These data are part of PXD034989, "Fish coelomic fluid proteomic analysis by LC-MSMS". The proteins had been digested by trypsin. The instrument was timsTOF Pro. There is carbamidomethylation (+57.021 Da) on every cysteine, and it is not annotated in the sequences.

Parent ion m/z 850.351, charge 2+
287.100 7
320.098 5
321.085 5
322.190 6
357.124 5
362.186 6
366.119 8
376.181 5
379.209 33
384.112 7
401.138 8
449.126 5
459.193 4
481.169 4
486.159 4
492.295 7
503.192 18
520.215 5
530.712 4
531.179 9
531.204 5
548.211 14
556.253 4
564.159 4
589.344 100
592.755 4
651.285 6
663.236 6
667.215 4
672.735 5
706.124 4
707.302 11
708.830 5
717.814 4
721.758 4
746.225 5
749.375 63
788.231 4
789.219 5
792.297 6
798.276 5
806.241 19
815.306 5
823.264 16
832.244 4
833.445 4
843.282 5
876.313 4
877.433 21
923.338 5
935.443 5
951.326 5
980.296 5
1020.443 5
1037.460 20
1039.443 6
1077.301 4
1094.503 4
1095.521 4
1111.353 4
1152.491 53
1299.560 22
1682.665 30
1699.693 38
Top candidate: DGNNFDCQCPLGFR (99%)
Monoisotopic mass: 1698.6879 Da; Share of listed intensity explained: 69%; Precursor neutral mass: 1698.687 Da; Stretches of unproven order: D1-N3, F13-R14
Peaks accounted for: 287.10 b3, 322.19 y2, 362.19 y3-17, 379.21 y3, 384.11 b4-17, 401.14 b4, 449.13 int(CQC), 492.30 y4, 520.22 a5, 531.18 b5-17, 548.21 b5, 589.34 y5, 663.24 b6, 707.30 y11^2, 749.38 y6, 806.24 b7-17, 823.26 b7, 877.43 y7, 951.33 b8, 1020.44 y8-17, 1037.46 y8, 1111.35 b9, 1152.49 y9, 1299.56 y10, 1699.69 p